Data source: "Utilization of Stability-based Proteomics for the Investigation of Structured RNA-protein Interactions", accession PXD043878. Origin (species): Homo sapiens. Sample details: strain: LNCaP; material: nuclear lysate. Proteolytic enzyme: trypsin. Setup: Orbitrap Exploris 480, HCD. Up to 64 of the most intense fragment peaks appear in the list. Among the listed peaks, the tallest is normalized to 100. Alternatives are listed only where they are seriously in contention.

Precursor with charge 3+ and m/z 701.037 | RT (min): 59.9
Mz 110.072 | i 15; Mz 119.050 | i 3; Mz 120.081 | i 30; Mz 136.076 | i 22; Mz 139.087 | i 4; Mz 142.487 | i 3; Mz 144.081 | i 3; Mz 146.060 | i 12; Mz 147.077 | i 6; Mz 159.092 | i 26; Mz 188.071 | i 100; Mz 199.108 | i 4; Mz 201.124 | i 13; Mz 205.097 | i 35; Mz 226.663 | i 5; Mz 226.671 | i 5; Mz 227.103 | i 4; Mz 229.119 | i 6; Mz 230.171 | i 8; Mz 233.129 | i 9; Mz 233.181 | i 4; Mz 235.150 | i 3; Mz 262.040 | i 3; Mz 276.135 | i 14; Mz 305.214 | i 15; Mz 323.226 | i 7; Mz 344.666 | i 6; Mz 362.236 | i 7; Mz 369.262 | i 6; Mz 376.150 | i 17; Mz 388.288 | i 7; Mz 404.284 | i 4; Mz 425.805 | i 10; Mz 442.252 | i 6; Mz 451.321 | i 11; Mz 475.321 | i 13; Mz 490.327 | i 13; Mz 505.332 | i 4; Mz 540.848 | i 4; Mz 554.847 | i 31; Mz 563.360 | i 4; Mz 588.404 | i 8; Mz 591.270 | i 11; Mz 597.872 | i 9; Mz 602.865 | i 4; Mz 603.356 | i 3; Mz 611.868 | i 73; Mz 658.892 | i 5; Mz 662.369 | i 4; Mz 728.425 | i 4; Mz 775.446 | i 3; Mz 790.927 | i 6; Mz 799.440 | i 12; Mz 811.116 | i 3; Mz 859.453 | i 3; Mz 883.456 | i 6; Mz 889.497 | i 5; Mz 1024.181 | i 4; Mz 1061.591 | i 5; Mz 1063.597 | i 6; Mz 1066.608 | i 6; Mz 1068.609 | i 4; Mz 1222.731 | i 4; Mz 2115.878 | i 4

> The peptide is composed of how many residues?
12 residues long.

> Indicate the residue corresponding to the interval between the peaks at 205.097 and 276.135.
The residue mass of alanine (A) is 71.037, which matches the gap of 71.038.

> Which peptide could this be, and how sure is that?
(+304.21)-K(+304.21)LEENPYDLDAW, probability 0.99

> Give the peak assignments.
Y immonium = 136.076, W immonium = 159.092, y1 = 205.097, y2 = 276.135, intact tag = 305.214, b1++ = 369.262, PYD internal = 376.150, b2++ = 425.805, b3++ = 490.327, b4++ = 554.847, b5-H2O++ = 602.865, b5-NH3++ = 603.356, b5++ = 611.868, b8-NH3++ = 790.927, b8++ = 799.440, b5 = 1222.731

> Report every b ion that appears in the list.
b1, b2, b3, b4, b5 and b8.

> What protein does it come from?
Cleavage stimulation factor subunit 3 (CSTF3, Q12996), residues 24 to 35.

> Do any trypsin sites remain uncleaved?
1 altogether: after K1.

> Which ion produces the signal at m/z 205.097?
The m/z 205.097 peak is y1, meaning the last residue (W), charge 1+.